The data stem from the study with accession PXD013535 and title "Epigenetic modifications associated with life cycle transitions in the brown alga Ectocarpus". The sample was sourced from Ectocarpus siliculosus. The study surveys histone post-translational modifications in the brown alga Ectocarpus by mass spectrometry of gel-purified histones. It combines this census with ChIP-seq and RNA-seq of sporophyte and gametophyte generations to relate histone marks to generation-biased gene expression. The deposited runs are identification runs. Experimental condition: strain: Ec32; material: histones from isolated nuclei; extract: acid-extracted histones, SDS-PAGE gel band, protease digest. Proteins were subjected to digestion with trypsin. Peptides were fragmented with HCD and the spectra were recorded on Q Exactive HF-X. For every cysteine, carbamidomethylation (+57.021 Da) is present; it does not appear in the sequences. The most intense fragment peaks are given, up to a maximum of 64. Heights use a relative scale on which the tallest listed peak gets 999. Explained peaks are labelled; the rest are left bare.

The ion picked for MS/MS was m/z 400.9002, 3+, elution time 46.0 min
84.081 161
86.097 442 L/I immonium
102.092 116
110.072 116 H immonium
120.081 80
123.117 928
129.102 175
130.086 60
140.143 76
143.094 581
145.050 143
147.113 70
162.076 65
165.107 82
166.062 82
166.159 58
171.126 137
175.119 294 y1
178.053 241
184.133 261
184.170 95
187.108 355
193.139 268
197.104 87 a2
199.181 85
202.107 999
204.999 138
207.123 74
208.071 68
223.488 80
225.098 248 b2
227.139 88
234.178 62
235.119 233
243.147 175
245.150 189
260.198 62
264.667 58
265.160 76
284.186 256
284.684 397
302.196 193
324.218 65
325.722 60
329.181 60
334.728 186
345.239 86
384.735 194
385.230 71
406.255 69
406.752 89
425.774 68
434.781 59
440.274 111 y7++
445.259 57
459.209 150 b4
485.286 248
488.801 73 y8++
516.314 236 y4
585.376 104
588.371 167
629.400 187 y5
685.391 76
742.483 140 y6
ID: SHPHLLDIIR
Match probability: 99%
Formula: C54H89N17O14
Calculated monoisotopic mass: 1199.6775 Da
Precursor error: +1.1 ppm
Cleavages seen: 6 of 9
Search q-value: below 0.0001
Protein match: Acyl-coenzyme A dehydrogenase (Esi_0182_0007, D8LGX1)
Order not fixed by the main ion series: S1-H2, D7-I9